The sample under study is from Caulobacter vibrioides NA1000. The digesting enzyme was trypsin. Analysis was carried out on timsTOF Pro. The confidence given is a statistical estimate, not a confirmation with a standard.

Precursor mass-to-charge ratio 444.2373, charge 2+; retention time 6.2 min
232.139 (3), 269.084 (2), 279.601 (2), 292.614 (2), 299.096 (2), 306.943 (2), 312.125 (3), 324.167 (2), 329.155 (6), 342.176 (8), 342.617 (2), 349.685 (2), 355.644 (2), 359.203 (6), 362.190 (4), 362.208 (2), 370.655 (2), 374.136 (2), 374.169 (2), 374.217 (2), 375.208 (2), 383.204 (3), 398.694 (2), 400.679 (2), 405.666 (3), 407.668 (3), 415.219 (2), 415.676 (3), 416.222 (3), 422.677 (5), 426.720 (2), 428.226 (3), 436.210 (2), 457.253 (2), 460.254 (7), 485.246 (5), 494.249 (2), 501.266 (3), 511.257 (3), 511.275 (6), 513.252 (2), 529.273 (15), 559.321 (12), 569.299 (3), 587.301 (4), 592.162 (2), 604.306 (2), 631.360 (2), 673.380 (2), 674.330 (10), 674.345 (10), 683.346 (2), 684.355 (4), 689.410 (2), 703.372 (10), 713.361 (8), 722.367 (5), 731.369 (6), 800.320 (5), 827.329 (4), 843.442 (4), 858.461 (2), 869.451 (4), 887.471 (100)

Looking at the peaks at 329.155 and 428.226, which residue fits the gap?
Spacing 99.071 -> valine (V), residue mass 99.068.

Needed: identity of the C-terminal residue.
R = arginine.

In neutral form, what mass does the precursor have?
From (m/z − 1.00728) × 2 we get 886.460 Da.

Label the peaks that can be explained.
b3-NH3 = 312.125 | b3 = 329.155 | y3-NH3 = 342.176 | y3 = 359.203 | b4 = 428.226 | y4 = 460.254 | b5-H2O = 511.257 | b5 = 529.273 | y5 = 559.321 | y6 = 674.345 | b7 = 713.361 | precursor = 887.471

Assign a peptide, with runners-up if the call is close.
GRDVTPSR
Confidence in the match: 99%
Close rivals: none

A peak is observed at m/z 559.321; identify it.
m/z 559.321: y5, the last 5 residues (VTPSR), charge 1+.

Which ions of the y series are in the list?
y3, y4, y5 and y6.